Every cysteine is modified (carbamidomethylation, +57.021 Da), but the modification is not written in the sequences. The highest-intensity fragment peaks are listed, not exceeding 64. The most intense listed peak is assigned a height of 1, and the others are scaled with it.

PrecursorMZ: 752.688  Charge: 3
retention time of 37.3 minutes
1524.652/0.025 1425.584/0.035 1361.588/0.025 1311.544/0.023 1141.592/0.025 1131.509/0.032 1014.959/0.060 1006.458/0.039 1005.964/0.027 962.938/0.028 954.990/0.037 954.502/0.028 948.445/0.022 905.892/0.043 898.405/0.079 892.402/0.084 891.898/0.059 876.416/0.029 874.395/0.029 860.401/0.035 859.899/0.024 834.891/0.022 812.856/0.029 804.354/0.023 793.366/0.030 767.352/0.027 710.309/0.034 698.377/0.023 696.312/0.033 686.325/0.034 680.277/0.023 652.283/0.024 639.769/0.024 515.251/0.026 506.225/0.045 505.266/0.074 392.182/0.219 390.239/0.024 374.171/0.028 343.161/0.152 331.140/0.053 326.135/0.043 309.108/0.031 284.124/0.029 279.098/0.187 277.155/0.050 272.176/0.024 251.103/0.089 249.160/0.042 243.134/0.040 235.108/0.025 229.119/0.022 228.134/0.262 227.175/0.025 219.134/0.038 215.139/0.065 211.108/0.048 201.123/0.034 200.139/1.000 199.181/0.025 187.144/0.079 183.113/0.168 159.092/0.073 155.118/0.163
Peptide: NIDYLIVNHM[Oxidation]EPDHSGWIS, probability 98%
Modifications: oxidation on M10
Elemental formula: C100H146N26O32S
Bonds covered: 9 of 18
Observed mass: 2255.042 Da
Termini: one end was not made by the enzyme
Ions assigned:
159.09	immonium W
199.18	int(LI-CO)
200.14	a2
201.12	y2-H2O
211.11	b2-NH3
219.13	y2
227.18	int(LI)
228.13	b2
229.12	int(ID)
249.16	int(YL-CO)
251.10	int(DY-CO)
277.16	int(YL)
279.10	int(DY)
326.14	b3-NH3
331.14	int(SGW)
343.16	b3
390.24	int(YLI)
392.18	int(IDY)
505.27	int(IDYL)
506.23	b4
680.28	int(PDHSGW)
686.33	y6
898.41	y8
948.45	y16-H2O 2+
1014.96	y17 2+
1311.54	y11
1361.59	y12-CH4SO
1425.58	y12
1524.65	y13

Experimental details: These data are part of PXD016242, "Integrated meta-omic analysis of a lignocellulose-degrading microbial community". Sample details: organism: SEM1b microbial consortium (Ruminiclostridium thermocellum, Coprothermobacter proteolyticus, Methanothermobacter thermautotrophicus and others); material: cells from culture; medium: spruce cellulose medium; time: 38 h. Digested with trypsin. Acquired on Q Exactive with HCD.